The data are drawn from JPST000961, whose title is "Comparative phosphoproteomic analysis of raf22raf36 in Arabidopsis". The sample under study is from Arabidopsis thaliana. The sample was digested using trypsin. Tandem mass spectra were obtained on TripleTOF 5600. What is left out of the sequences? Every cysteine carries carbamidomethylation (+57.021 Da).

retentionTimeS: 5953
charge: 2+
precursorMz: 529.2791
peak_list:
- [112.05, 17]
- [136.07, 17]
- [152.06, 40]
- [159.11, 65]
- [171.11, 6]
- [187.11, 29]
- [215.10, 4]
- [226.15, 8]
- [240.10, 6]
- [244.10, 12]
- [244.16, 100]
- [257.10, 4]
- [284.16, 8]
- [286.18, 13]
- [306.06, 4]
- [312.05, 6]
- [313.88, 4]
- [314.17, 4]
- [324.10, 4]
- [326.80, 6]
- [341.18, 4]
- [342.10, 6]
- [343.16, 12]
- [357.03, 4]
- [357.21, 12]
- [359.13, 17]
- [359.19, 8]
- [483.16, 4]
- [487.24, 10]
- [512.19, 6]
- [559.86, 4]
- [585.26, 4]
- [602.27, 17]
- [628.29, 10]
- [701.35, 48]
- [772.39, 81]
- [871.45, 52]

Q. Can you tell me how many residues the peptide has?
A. Its length is 10 residues.

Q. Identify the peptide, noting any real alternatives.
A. SVVAVDQDPK [99%]

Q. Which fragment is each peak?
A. y2 244.16, y4 487.24, y5 602.27, y6 701.35, y7 772.39, y8 871.45, b2 187.11, b3 286.18, b4 357.21, y2-H2O 226.15, y3-H2O 341.18, y5-NH3 585.26, a2 159.11, internal VD 215.10

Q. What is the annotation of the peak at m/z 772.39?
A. m/z 772.39 is due to y7, that is, the last 7 residues (AVDQDPK), charge 1+.

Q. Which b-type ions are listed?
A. b2, b3 and b4.

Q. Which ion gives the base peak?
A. Identity of m/z 244.16: y2 - the last 2 residues (PK), charge 1+.